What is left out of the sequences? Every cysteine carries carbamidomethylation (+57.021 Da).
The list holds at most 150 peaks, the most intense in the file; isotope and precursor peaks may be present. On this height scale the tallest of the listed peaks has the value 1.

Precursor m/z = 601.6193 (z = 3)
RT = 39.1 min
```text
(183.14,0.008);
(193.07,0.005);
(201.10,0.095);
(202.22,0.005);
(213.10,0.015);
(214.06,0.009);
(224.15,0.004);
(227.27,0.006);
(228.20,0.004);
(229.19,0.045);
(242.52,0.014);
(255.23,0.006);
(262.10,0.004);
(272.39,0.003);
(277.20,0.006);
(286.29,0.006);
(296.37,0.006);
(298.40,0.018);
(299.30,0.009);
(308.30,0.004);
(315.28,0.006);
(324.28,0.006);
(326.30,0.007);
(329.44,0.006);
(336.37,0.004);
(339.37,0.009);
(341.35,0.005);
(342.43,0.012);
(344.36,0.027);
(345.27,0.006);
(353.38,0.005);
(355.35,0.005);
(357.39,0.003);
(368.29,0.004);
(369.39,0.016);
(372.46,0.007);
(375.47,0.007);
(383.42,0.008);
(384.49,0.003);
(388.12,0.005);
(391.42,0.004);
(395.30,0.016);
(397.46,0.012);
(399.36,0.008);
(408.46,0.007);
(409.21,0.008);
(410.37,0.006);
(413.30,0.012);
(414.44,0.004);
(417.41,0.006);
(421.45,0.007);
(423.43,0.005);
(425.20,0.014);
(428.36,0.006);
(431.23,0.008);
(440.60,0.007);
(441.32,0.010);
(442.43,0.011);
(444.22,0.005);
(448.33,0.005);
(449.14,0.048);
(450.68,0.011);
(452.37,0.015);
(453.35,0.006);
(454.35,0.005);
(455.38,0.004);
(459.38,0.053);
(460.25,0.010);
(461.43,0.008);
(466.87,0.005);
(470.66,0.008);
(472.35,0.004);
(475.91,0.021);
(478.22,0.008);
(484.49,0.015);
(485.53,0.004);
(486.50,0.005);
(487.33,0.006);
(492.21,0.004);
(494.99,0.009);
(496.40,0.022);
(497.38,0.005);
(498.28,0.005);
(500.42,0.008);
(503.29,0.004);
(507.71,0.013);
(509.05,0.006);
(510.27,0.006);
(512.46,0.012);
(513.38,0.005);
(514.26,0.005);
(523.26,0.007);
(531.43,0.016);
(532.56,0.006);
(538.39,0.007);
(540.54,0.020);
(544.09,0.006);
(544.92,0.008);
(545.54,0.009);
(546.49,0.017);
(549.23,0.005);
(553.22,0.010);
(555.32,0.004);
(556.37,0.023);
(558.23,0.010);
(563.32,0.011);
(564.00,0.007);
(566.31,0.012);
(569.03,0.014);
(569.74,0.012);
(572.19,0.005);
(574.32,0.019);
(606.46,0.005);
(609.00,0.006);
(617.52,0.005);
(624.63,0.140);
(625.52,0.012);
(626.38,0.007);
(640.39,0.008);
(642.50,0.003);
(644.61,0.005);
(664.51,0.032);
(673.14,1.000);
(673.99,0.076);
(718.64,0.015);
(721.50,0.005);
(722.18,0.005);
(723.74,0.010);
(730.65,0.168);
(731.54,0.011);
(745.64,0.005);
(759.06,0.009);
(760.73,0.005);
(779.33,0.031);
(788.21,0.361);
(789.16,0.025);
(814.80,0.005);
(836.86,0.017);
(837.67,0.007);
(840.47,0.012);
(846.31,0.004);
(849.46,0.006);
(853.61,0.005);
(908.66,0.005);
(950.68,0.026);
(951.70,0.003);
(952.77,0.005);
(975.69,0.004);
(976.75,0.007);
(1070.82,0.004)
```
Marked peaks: 950.68 (y8), 624.63 (y11^2+ +PAE), 673.14 (y12^2+ +P), 449.14 (y12^3+), 730.65 (y13^2+ +D), 788.21 (y14^2+ +D), 229.19 (b2 +DL), 344.36 (b3 +D), 459.38 (b4 +D), 556.37 (b5 +P), 201.10 (a2), 460.25 (b4 isotope), 951.70 (y8 isotope)
Hits:
1) DLDDPPAEPNVQEVHK - secure
PTMs: none
Chemical formula: C77H119N21O29
Precursor mass error: -6.8 ppm
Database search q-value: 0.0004
Organism: Drosophila melanogaster
Stretches of unproven order: D1-L2, P6-E8, P9-K16

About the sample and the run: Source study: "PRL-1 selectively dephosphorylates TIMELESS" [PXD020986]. Biological source: Drosophila melanogaster. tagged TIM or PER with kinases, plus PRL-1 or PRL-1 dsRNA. The sample: strain: S2; material: cells, immunoprecipitated gel band. Protease: trypsin. Spectra were acquired by CID fragmentation; the instrument was LTQ Orbitrap Elite. Fragment masses are of low resolution, good to about 0.5 m/z.